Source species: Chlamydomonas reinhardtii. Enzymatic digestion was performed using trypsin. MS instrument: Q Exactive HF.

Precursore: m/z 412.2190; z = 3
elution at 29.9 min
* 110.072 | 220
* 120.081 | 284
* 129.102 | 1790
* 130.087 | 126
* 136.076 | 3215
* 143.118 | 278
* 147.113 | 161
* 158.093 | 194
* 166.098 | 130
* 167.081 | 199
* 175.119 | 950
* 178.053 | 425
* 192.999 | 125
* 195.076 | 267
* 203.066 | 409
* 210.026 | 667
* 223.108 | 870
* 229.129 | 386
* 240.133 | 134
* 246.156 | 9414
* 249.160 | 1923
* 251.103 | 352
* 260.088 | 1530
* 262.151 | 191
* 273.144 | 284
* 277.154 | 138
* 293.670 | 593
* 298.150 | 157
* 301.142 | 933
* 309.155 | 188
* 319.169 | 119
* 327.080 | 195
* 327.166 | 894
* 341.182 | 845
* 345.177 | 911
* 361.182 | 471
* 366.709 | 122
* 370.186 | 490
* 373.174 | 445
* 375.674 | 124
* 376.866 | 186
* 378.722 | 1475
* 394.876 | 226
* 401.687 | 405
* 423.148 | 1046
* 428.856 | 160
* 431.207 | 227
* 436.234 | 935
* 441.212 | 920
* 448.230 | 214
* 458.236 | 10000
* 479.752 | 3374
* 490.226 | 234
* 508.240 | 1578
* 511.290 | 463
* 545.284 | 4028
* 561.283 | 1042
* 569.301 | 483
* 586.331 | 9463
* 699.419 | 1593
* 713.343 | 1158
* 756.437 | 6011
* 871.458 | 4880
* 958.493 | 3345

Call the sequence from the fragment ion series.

Precursor at m/z 412.2190 and 3+, hence neutral mass 1233.635 Da.

y series, reading in from the C-terminus, initial value water plus a proton (19.018):
y1 175.119: +156.101 = R
y2 246.156: +71.037 = A
y3 361.182: +115.026 = D
y4 458.236: +97.054 = P
y5 586.331: +128.095 = K
y6 699.419: +113.088 = L/I
y7 756.437: +57.018 = G
y8 871.458: +115.021 = D
y9 958.493: +87.035 = S
From: last y ion; to: whole peptide (MH+); difference: 276.15 = possibly L/I + Y

Putting the steps together: [276.15 Da]SDGLKPDAR. This is not a full sequence. L stands for leucine or isoleucine, which have the same mass.

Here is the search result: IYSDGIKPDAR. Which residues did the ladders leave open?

Gap 276.15 -> IY (276.147)
The whole peptide comes to 1233.635 Da, against 1233.635 measured.

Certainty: 0.99
Peaks accounted for: 458.236 -> y_4 | 586.331 -> y_5 | 246.156 -> y_2 | 756.437 -> y_7 | 871.458 -> y_8 | 479.752 -> y_9++ | 958.493 -> y_9 | 136.076 -> Imm-Y | 249.160 -> a_2 | 699.419 -> y_6 | 260.088 -> internal SDG | 378.722 -> y_7++ | 423.148 -> internal YSDG | 561.283 -> y_10++ | 175.119 -> y_1 | 436.234 -> y_8++ | 441.212 -> y_4-NH3 | 223.108 -> internal YS-CO | 341.182 -> internal KPD | 293.670 -> y_5++ | 569.301 -> y_5-NH3 | 361.182 -> y_3 | 373.174 -> internal SDGI | 203.066 -> internal SD | 229.129 -> y_2-NH3 | 251.103 -> internal YS | 158.093 -> y_1-NH3 | 277.154 -> b_2